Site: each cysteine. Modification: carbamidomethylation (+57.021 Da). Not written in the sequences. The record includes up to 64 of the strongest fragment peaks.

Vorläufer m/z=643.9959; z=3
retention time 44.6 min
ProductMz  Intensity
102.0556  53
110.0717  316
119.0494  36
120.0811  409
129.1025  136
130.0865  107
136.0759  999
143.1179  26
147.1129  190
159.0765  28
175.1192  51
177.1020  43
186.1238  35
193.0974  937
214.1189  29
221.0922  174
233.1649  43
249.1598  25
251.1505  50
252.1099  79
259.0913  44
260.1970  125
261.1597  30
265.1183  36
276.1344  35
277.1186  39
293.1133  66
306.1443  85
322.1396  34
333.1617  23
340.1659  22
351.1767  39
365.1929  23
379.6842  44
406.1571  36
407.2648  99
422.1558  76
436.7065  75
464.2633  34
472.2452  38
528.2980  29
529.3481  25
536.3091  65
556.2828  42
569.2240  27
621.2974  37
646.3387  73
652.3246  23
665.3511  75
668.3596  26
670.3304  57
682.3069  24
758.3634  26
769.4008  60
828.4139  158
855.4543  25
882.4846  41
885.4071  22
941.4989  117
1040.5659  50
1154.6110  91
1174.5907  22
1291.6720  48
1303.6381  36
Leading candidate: GYTGFIHNVLYEEFLK (prob. 0.99)
Modifications: none
Molecular formula: C93H132N20O25
Theoretical neutral mass: 1928.9672 Da
Matched intensity: 88%
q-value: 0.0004
Order not fixed by the main ion series: G1-Y2, G4-I6
Peak identities:
102.0556 → imm. E
110.0717 → imm. H
120.0811 → imm. F
129.1025 → y1-H2O
130.0865 → y1-NH3
136.0759 → imm. Y
147.1129 → y1
159.0765 → internal TG
186.1238 → internal NV-CO
193.0974 → a2
214.1189 → internal NV
221.0922 → b2
233.1649 → internal FI-CO
251.1505 → internal IH
252.1099 → internal HN
259.0913 → internal EE
260.1970 → y2
261.1597 → internal FI
265.1183 → internal YT
277.1186 → internal EF
293.1133 → internal YE
306.1443 → internal TGF
322.1396 → b3
351.1767 → internal HNV
365.1929 → internal IHN
379.6842 → b7-H2O(2+)
407.2648 → y3
422.1558 → internal YEE
436.7065 → b8-H2O(2+)
464.2633 → internal IHNV
536.3091 → y4
569.2240 → internal YEEF
621.2974 → b6-H2O
646.3387 → y10(2+)
665.3511 → y5
758.3634 → b7-H2O
828.4139 → y6
855.4543 → y14(2+)
941.4989 → y7
1040.5659 → y8
1154.6110 → y9
1291.6720 → y10

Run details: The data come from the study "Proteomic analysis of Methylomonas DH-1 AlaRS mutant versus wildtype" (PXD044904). Derived from Methylomonas sp. Sample conditions: strain: DH-1; material: cells; medium: nitrate mineral salts medium with 20% methane. Digestion of the proteins employed trypsin. Which instrument and fragmentation? Q Exactive Plus and HCD.